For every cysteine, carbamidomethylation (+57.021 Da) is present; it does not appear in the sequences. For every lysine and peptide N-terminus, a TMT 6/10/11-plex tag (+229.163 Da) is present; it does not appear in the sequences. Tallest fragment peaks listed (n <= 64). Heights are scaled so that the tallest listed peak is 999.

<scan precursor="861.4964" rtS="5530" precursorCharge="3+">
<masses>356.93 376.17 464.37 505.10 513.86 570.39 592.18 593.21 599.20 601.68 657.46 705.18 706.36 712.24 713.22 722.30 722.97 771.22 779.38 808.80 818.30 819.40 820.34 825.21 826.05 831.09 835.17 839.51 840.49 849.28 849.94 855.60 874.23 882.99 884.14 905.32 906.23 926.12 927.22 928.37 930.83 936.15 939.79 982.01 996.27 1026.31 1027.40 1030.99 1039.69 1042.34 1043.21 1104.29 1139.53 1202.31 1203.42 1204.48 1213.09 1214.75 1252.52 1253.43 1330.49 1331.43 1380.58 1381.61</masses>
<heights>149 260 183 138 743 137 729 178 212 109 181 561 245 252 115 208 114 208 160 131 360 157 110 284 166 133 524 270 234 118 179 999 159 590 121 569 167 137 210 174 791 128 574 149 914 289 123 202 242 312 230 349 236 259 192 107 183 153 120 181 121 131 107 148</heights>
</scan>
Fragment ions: y1 (376.17); y2 (505.10); b9^2 (570.39); y3 (592.18); y3 13C (593.21); b4 (599.20); y8^2 (601.68); y4 (705.18); y4 13C (706.36); b5 (712.24); b5 13C (713.22); y10^2 (722.30); b12^2 or a6 (771.22); y5 (818.30); y5 13C (819.40); b13^2 (839.51); precursor-H2O^3 (855.60); b14^2 (882.99); y6 (905.32); y6 13C (906.23); b15-H2O^2 or b15-NH3^2 (930.83); y14^2 (936.15); b15^2 (939.79); b16^2 (996.27); b8 (1026.31); b8 13C (1027.40); y7 (1042.34); y7 13C (1043.21); b18^2 (1104.29); b9 (1139.53); y8 (1202.31); y8 13C (1203.42); b10 (1252.52); y9 (1330.49); b11 (1380.58)
Peptide: GAQLLSQVLLQCHSLLSEK
How sure: 0.99
Other possibilities: none in contention
PTMs: only the fixed ones; Molecular formula: C108[13C]8H198N28[15N]2O33S; Share of listed intensity explained: 66%; Backbone bonds with an ion: 13 of 18; Species: Mus musculus; Stretches of unproven order: G1-L4, S6-V8

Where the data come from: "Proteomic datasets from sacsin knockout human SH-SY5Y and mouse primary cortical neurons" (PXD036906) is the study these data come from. Sample organism: Mus musculus. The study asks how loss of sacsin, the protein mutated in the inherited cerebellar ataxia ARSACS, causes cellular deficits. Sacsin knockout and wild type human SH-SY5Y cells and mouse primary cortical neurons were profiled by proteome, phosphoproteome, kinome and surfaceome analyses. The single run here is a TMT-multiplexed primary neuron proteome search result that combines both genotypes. The protein sample was treated with trypsin for digestion. Ion dissociation was performed by CID. Fragment masses are of low resolution, good to about 0.5 m/z.